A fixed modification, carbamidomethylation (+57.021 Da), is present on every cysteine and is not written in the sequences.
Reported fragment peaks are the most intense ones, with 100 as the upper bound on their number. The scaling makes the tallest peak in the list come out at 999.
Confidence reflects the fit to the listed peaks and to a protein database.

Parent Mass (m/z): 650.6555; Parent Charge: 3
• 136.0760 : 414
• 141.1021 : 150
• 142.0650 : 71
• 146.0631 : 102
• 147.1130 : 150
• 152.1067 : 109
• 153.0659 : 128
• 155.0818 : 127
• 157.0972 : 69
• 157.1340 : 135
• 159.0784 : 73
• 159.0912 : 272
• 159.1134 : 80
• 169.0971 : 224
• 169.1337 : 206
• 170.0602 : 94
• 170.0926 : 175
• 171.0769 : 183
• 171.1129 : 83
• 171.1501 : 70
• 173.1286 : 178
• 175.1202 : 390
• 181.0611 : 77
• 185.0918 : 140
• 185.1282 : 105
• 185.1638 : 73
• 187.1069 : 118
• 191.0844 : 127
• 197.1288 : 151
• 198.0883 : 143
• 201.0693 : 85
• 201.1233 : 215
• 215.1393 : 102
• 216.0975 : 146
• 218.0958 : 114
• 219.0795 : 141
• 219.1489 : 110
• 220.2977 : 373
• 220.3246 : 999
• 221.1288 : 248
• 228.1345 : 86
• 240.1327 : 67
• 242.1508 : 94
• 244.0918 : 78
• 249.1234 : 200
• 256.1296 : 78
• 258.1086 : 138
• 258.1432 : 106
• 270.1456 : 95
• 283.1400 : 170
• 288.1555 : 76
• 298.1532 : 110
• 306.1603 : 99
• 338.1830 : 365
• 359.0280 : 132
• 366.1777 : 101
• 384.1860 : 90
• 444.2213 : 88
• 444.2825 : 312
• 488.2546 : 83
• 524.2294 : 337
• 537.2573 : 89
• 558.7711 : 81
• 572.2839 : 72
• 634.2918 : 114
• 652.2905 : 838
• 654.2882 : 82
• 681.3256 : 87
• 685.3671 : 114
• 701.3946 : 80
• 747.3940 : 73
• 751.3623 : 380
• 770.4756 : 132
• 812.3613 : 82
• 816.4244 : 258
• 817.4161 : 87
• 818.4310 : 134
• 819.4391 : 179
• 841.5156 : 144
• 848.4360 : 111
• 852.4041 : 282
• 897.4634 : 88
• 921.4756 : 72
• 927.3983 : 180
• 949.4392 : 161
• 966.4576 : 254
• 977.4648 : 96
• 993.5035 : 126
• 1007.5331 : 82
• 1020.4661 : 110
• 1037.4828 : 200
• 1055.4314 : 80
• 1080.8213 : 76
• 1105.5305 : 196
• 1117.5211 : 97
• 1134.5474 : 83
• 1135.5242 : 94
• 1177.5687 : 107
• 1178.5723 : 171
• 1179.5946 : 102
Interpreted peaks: 159.0912 [imm(W)], 175.1202 [y1], 240.1327 [int APA], 256.1296 [int SAP], 283.1400 [int PAN], 298.1532 [b2-NH3], 306.1603 [y2], 384.1860 [int PANT], 444.2213 [b3], 524.2294 [y4], 558.7711 [y10-H2O++], 634.2918 [y5-H2O], 652.2905 [y5], 751.3623 [y6], 816.4244 [b7], 852.4041 [y7], 949.4392 [y8-NH3], 966.4576 [y8], 1020.4661 [y9-NH3], 1037.4828 [y9], 1117.5211 [y10-NH3], 1134.5474 [y10]
Best match: WKEITSAPANTVQSMMR (very high)
Modifications: none; Calculated monoisotopic mass: 1948.9499 Da; Explained intensity: 29%; Bond coverage: 10 of 16; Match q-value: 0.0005; Precursor neutral mass: 1948.945 Da; Order taken from the database: W1-E3, I4-A7, S14-M15

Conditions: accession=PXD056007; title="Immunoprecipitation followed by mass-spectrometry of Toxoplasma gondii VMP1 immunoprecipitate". Derived from Toxoplasma gondii RH. Sample details: strain: RH TIR1; material: tachyzoites grown in human foreskin fibroblasts; genotype: VMP1 auxin-inducible degron, HA-tagged; treatment: no auxin (IAA); time: 48 h post-infection; extract: anti-HA immunoprecipitate. Protease for the digest: trypsin. Instrument and fragmentation method: Q Exactive HF, HCD.